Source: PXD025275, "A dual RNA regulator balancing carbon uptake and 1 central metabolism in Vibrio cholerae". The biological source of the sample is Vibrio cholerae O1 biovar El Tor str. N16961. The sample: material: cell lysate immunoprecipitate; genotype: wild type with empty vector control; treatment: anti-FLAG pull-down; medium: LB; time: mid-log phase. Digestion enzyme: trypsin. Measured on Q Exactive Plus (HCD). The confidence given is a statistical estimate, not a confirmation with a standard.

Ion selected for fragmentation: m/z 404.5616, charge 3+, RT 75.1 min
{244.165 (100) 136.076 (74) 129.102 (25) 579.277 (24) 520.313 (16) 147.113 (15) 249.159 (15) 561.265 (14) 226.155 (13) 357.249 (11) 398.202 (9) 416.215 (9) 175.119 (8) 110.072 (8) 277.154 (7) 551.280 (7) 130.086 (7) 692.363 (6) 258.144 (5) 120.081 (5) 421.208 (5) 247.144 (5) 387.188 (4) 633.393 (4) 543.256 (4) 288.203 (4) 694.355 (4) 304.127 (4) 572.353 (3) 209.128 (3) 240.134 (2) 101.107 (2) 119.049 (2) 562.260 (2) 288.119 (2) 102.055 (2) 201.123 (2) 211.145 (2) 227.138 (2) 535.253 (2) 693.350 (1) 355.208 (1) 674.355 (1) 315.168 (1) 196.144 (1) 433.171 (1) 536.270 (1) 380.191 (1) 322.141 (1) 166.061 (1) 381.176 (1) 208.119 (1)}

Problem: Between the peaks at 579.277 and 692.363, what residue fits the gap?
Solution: Gap: 113.086 | Match: leucine or isoleucine (L/I) | Residue mass: 113.084

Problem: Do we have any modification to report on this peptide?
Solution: No modification to report.

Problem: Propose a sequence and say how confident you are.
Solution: KEGTYLYIPK (prob. 99%)

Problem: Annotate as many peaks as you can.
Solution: 147.113 = y_1+, 244.165 = y_2+, 357.249 = y_3+, 520.313 = y_4+, 633.393 = y_5+, 258.144 = b_2+, 315.168 = b_3+, 416.215 = b_4+, 579.277 = b_5+, 692.363 = b_6+, 129.102 = y_1-H2O+, 130.086 = y_1-NH3+, 226.155 = y_2-H2O+, 227.138 = y_2-NH3+, 240.134 = b_2-H2O+, 398.202 = b_4-H2O+, 561.265 = b_5-H2O+, 674.355 = b_6-H2O+, 101.107 = a_1+, 551.280 = a_5+, 211.145 = internal IP, 249.159 = internal YL-CO, 277.154 = internal YL, 288.119 = internal EGT, 304.127 = internal GTY-H2O, 322.141 = internal GTY, 102.055 = immonium E, 136.076 = immonium Y

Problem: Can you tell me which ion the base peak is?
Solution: At m/z 244.165: y_2+, corresponding to the last 2 residues (PK), charge 1+.

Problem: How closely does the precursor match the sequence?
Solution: Theoretical m/z = 404.5605, thus error = +2.6 ppm.